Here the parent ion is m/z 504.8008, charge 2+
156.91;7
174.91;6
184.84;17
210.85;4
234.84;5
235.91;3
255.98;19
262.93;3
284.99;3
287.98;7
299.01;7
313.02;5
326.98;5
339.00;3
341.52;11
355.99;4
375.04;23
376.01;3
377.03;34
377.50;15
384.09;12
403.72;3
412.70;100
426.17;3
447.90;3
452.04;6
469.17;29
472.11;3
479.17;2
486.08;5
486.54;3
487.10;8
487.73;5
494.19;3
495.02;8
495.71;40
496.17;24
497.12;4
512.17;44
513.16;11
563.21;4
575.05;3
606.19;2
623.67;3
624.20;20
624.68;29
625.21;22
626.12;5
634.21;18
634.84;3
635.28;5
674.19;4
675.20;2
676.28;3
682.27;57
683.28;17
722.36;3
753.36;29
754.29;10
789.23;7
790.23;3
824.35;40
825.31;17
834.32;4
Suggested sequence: ALAAGLHSLR
Chance of being right: 99%
Mods: none
Error: -0.6 ppm
Cleavages seen: 8 of 9
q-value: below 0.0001
Residues the ladder does not order: A1-L2
Labelled peaks: y8 2+ (412.70); y6 (682.27); y4 (512.17); y8 (824.35); parent-H2O 2+ (495.71); y7 2+ (377.03); y7 (753.36); y9 2+ or a6 (469.17); y3 (375.04); y5 (625.21); b3 (255.98); b7 (634.21); y8 isotope (825.31); y6 isotope (683.28); b5 (384.09); y4 isotope (513.16); y6 2+ (341.52); y7 isotope (754.29); y2 (287.98); a4 (299.01); y1 (174.91); y5 isotope (626.12); b4 (326.98); y5 2+ (313.02); b9 (834.32); y4-H2O (494.19); y3 isotope (376.01); b6-H2O (479.17)

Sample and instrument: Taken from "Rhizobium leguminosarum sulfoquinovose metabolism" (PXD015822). The sample under study is from Rhizobium cf. leguminosarum. Sample details: material: whole cell lysate; treatment: sulfoquinovose. Cleaved with trypsin. Spectra from LTQ Orbitrap Elite, fragmentation method CID. Fragment m/z values are accurate only to about 0.5.